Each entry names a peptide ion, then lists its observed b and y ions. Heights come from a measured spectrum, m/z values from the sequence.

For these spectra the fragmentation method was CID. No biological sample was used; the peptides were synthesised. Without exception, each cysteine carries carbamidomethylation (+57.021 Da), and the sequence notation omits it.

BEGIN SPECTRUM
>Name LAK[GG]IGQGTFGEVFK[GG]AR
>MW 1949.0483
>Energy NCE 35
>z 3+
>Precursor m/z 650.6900
peak	m/e	intensity	assignment
1	246.156	120	y(2)+
2	270.679	20	b(4)++
3	299.190	10	b(5)++
4	318.185	90	y(4)++
5	363.219	10	b(6)++
6	367.719	90	y(5)++
7	391.730	10	b(7)++
8	427.266	380	b(3)+
9	432.240	30	y(6)++
10	442.253	30	b(8)++
11	460.751	110	y(7)++
12	488.294	350	y(3)+
13	515.788	30	b(9)++
14	534.285	250	y(8)++
15	540.350	300	b(4)+
16	544.298	50	b(10)++
17	584.809	80	y(9)++
18	597.372	60	b(5)+
19	608.820	180	b(11)++
20	613.320	559	y(10)++
21	635.362	999	y(4)+
22	658.354	40	b(12)++
23	677.349	40	y(11)++
24	705.860	659	y(12)++
25	725.430	130	b(6)+
26	731.888	70	b(13)++
27	734.431	420	y(5)+
28	762.402	430	y(13)++
29	782.452	50	b(7)+
30	852.957	280	b(14)++
31	863.473	140	y(6)+
32	883.500	559	b(8)+
33	888.476	140	b(15)++
34	918.989	50	y(15)++
35	920.495	340	y(7)+
36	1030.568	60	b(9)+
37	1067.563	80	y(8)+
38	1087.589	30	b(10)+
39	1216.632	50	b(11)+
40	1315.700	30	b(12)+
END SPECTRUM

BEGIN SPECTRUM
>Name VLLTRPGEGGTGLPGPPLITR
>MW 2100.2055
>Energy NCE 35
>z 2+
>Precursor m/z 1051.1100
peak	m/e	intensity	assignment
1	389.251	23	y(3)+
2	427.292	23	b(4)+
3	502.335	46	y(4)+
4	510.814	23	y(10)++
5	541.304	23	b(11)++
6	561.338	23	y(11)++
7	569.814	23	b(12)++
8	583.393	232	b(5)+
9	599.388	12	y(5)+
10	618.359	35	y(13)++
11	626.356	23	b(13)++
12	674.883	46	b(14)++
13	680.445	58	b(6)+
14	682.880	23	y(14)++
15	696.440	116	y(6)+
16	703.394	35	b(15)++
17	711.391	35	y(15)++
18	737.467	81	b(7)+
19	751.920	35	b(16)++
20	753.462	81	y(7)+
21	759.917	128	y(16)++
22	800.446	46	b(17)++
23	837.968	209	y(17)++
24	850.515	732	y(8)+
25	856.988	58	b(18)++
26	866.509	674	b(8)+
27	888.492	139	y(18)++
28	913.530	23	b(19)++
29	923.531	93	b(9)+
30	945.034	151	y(19)++
31	963.599	105	y(9)+
32	964.054	70	b(20)++
33	980.552	105	b(10)+
34	1001.576	105	y(20)++
35	1020.620	500	y(10)+
36	1081.600	35	b(11)+
37	1121.668	70	y(11)+
38	1138.621	128	b(12)+
39	1178.689	105	y(12)+
40	1235.711	999	y(13)+
41	1251.706	813	b(13)+
42	1348.758	35	b(14)+
43	1364.753	70	y(14)+
44	1405.780	256	b(15)+
45	1421.775	46	y(15)+
46	1502.833	46	b(16)+
47	1518.828	976	y(16)+
48	1599.885	12	b(17)+
49	1712.969	46	b(18)+
50	1826.053	46	b(19)+
51	1927.101	93	b(20)+
END SPECTRUM

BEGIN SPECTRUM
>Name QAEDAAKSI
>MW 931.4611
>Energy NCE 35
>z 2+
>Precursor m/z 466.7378
peak	m/e	intensity	assignment
1	200.103	200	b(2)+
2	219.134	639	y(2)+
3	245.155	100	y(5)++
4	329.146	120	b(3)+
5	347.229	999	y(3)+
6	357.674	70	b(7)++
7	367.190	70	y(7)++
8	401.190	240	b(8)++
9	402.709	70	y(8)++
10	418.266	739	y(4)+
11	444.173	170	b(4)+
12	489.303	340	y(5)+
13	515.210	40	b(5)+
14	586.247	140	b(6)+
15	604.330	340	y(6)+
16	714.342	629	b(7)+
17	733.373	240	y(7)+
18	801.374	110	b(8)+
19	804.410	70	y(8)+
END SPECTRUM

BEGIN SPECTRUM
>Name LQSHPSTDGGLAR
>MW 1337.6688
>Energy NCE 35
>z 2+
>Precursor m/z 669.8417
peak	m/e	intensity	assignment
1	242.150	20	b(2)+
2	329.182	10	b(3)+
3	437.225	20	y(9)++
4	466.241	160	b(4)+
5	473.283	240	y(5)+
6	505.754	80	y(10)++
7	549.270	170	y(11)++
8	588.310	20	y(6)+
9	613.300	20	y(12)++
10	689.358	20	y(7)+
11	776.390	50	y(8)+
12	866.400	140	b(8)+
13	873.442	999	y(9)+
14	1010.501	50	y(10)+
15	1093.527	20	b(11)+
16	1097.533	110	y(11)+
17	1164.564	20	b(12)+
END SPECTRUM

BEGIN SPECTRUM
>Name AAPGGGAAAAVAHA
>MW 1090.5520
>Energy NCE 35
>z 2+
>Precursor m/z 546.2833
peak	m/e	intensity	assignment
1	475.246	999	y(12)++
2	482.236	10	b(7)+
3	501.759	450	b(13)++
4	510.765	10	y(13)++
5	610.331	10	y(7)+
6	738.389	10	y(9)+
7	949.485	10	y(12)+
END SPECTRUM

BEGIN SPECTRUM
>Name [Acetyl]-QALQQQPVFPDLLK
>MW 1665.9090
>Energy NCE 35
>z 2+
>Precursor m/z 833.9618
peak	m/e	intensity	assignment
1	242.114	40	b(2)+
2	260.197	10	y(2)+
3	355.198	150	b(3)+
4	373.281	30	y(3)+
5	483.256	80	b(4)+
6	488.308	10	y(4)+
7	585.361	999	y(5)+
8	592.837	10	y(10)++
9	611.315	170	b(5)+
10	656.867	50	y(11)++
11	713.409	60	y(12)++
12	732.429	370	y(6)+
13	739.373	579	b(6)+
14	748.927	230	y(13)++
15	928.550	879	y(8)+
16	935.495	120	b(8)+
17	1056.609	190	y(9)+
18	1082.563	410	b(9)+
19	1184.667	100	y(10)+
20	1312.726	50	y(11)+
21	1407.727	10	b(12)+
22	1520.811	20	b(13)+
END SPECTRUM

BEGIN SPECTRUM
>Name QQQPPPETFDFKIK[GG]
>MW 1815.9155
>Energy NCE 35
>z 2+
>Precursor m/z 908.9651
peak	m/e	intensity	assignment
1	261.156	20	y(1)+
2	374.240	50	y(2)+
3	385.183	50	b(3)+
4	502.335	50	y(3)+
5	619.824	20	y(9)++
6	649.403	250	y(4)+
7	668.351	20	y(10)++
8	716.877	999	y(11)++
9	764.430	50	y(5)+
10	778.891	30	b(13)++
11	780.906	50	y(12)++
12	805.384	20	b(7)+
13	844.936	60	y(13)++
14	911.499	10	y(6)+
15	1012.546	40	y(7)+
16	1168.527	40	b(10)+
17	1238.642	40	y(9)+
18	1335.694	70	y(10)+
19	1432.747	260	y(11)+
20	1443.690	10	b(12)+
21	1556.774	10	b(13)+
END SPECTRUM

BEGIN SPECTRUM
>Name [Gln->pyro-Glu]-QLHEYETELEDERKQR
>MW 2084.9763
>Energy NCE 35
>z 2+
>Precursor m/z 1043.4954
peak	m/e	intensity	assignment
1	303.178	20	y(2)+
2	362.182	230	b(3)+
3	431.272	180	y(3)+
4	491.225	490	b(4)+
5	537.289	20	y(8)++
6	587.374	170	y(4)+
7	652.334	50	y(10)++
8	654.288	370	b(5)+
9	716.416	999	y(5)+
10	750.312	10	b(12)++
11	783.331	519	b(6)+
12	798.387	490	y(12)++
13	831.443	230	y(6)+
14	862.908	60	y(13)++
15	884.378	130	b(7)+
16	892.410	40	b(14)++
17	931.437	130	y(14)++
18	956.440	90	b(15)++
19	960.486	50	y(7)+
20	987.979	10	y(15)++
21	1013.421	809	b(8)+
22	1073.570	140	y(8)+
23	1126.505	200	b(9)+
24	1202.612	30	y(9)+
25	1255.548	270	b(10)+
26	1303.660	160	y(10)+
27	1370.575	859	b(11)+
28	1432.703	20	y(11)+
29	1499.617	140	b(12)+
30	1595.766	40	y(12)+
31	1655.718	70	b(13)+
32	1783.813	80	b(14)+
33	1911.872	110	b(15)+
END SPECTRUM

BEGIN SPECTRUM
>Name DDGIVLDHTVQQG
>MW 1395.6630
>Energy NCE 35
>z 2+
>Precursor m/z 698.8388
peak	m/e	intensity	assignment
1	204.098	20	y(2)+
2	231.061	10	b(2)+
3	288.083	80	b(3)+
4	332.156	130	y(3)+
5	401.167	120	b(4)+
6	449.225	10	y(8)++
7	483.730	70	b(9)++
8	498.759	10	y(9)++
9	500.235	120	b(5)+
10	532.273	10	y(5)+
11	533.264	80	b(10)++
12	555.301	80	y(10)++
13	583.812	230	y(11)++
14	597.293	200	b(11)++
15	613.319	180	b(6)+
16	641.325	480	y(12)++
17	661.323	999	b(12)++
18	669.331	120	y(6)+
19	728.346	30	b(7)+
20	784.358	110	y(7)+
21	865.405	110	b(8)+
22	897.442	190	y(8)+
23	966.453	40	b(9)+
24	996.511	300	y(9)+
25	1065.521	619	b(10)+
26	1109.595	40	y(10)+
27	1193.580	629	b(11)+
28	1281.643	50	y(12)+
END SPECTRUM

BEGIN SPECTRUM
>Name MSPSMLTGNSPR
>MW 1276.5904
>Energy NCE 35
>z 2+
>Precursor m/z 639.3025
peak	m/e	intensity	assignment
1	272.172	30	y(2)+
2	359.204	30	y(3)+
3	473.247	20	y(4)+
4	530.268	999	y(5)+
5	534.205	30	b(5)+
6	573.782	30	y(11)++
7	631.316	150	y(6)+
8	647.289	20	b(6)+
9	744.400	80	y(7)+
10	748.337	40	b(7)+
11	875.440	20	y(8)+
12	919.401	10	b(9)+
13	962.472	10	y(9)+
14	1006.433	20	b(10)+
15	1059.525	50	y(10)+
END SPECTRUM

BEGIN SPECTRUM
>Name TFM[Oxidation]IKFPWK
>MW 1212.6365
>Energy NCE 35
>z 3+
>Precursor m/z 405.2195
peak	m/e	intensity	assignment
1	147.113	30	y(1)+
2	215.626	40	y(3)++
3	249.123	120	b(2)+
4	289.160	70	y(4)++
5	319.173	30	b(5)++
6	333.192	20	y(2)+
7	353.208	50	y(5)++
8	392.707	60	b(6)++
9	396.159	130	b(3)+
10	430.245	230	y(3)+
11	441.233	20	b(7)++
12	483.267	999	y(7)++
13	509.243	40	b(4)+
14	534.273	40	b(8)++
15	556.802	999	y(8)++
16	577.313	110	y(4)+
17	637.338	20	b(5)+
18	705.408	20	y(5)+
19	784.406	10	b(6)+
END SPECTRUM

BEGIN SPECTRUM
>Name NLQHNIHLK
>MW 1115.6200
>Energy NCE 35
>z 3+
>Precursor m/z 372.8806
peak	m/e	intensity	assignment
1	147.113	34	y(1)+
2	199.132	34	y(3)++
3	228.134	224	b(2)+
4	260.197	52	y(2)+
5	312.695	52	y(5)++
6	356.193	207	b(3)+
7	381.224	172	y(6)++
8	397.256	69	y(3)+
9	429.222	86	b(7)++
10	445.254	999	y(7)++
11	485.764	86	b(8)++
12	493.252	69	b(4)+
13	501.796	413	y(8)++
14	510.340	17	y(4)+
15	624.383	34	y(5)+
END SPECTRUM

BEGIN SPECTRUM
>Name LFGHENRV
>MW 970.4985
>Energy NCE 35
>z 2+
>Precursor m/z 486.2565
peak	m/e	intensity	assignment
1	261.160	90	b(2)+
2	274.187	20	y(2)+
3	318.181	40	b(3)+
4	327.670	350	y(5)++
5	356.180	999	y(6)++
6	388.230	220	y(3)+
7	427.717	240	b(7)++
8	429.714	669	y(7)++
9	455.240	110	b(4)+
10	517.273	370	y(4)+
11	584.283	130	b(5)+
12	654.332	100	y(5)+
13	698.326	10	b(6)+
14	711.353	699	y(6)+
15	858.422	30	y(7)+
END SPECTRUM